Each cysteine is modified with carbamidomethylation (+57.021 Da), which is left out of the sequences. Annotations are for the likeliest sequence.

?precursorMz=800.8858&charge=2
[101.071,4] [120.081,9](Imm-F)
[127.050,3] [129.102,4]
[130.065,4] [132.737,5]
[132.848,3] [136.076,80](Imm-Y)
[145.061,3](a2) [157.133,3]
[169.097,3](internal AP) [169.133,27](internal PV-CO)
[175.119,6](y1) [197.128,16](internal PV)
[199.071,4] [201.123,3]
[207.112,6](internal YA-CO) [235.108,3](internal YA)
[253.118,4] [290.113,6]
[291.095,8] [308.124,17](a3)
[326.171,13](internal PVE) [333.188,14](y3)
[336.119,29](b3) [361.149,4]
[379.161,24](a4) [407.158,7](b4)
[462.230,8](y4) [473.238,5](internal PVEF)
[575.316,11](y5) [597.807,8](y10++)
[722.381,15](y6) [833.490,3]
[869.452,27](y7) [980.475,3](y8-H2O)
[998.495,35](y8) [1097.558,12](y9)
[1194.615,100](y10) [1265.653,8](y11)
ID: N(+0.98)GYAPVEFFLEGTR (prob. 98%)
Calculated mass: 1599.7569 Da
Error: +0.1 ppm
Matched intensity: 90%
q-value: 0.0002
Source protein: Dihydroxyacetone phosphate acyltransferase (GNPAT, O15228)
Protein's organism: Homo sapiens
Measured neutral mass: 1599.757 Da
Order not fixed by the main ion series: N1-Y3, G12-T13

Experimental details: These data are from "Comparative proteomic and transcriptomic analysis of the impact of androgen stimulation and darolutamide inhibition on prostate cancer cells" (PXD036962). Material from Homo sapiens was analysed. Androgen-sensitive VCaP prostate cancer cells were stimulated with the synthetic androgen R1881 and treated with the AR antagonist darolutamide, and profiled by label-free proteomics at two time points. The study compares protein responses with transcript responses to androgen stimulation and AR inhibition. Digest: trypsin. Acquisition: HCD on Q Exactive Plus.